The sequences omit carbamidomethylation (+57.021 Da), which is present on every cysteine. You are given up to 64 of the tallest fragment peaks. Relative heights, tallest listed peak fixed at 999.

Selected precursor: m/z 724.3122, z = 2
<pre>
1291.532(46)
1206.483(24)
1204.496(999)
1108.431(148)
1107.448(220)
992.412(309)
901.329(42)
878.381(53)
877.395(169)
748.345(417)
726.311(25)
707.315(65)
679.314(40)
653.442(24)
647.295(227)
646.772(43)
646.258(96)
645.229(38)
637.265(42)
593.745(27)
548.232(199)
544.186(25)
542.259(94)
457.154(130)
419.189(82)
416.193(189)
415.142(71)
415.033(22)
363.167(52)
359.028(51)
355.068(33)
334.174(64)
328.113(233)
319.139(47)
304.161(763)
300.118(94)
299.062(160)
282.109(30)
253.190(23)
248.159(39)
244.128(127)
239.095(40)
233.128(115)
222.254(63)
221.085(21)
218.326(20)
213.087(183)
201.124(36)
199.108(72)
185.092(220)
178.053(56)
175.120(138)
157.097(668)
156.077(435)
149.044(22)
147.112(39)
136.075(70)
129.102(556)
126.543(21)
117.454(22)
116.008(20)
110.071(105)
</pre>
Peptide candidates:
* GVSPDDETVEDER - 0.99
Mods: none | Calculated mass: 1446.6110 Da | Explained intensity: 71% | Backbone bonds with an ion: 11 of 12 | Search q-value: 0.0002 | Neutral mass: 1446.610 Da
Annotated peaks: a2 (129.102), b2 (157.097), y1 (175.120), int SP (185.092), int TV (201.124), int PD (213.087), b3 (244.128), int SPD-H2O (282.109), int SPD (300.118), y2 (304.161), int PDD (328.113), y3 (419.189), int PDDE (457.154), y4 (548.232), y10-H2O++ (593.745), y11-H2O++ (637.265), y11++ (646.258), y5 (647.295), y6 (748.345), y7 (877.395), y8 (992.412), y9 (1107.448), y10 (1204.496), y11 (1291.532)

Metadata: Protease: trypsin. Tandem mass spectra were obtained on Orbitrap Fusion. Processing: isotope clusters collapsed and converted to charge 1; other peaks left as measured.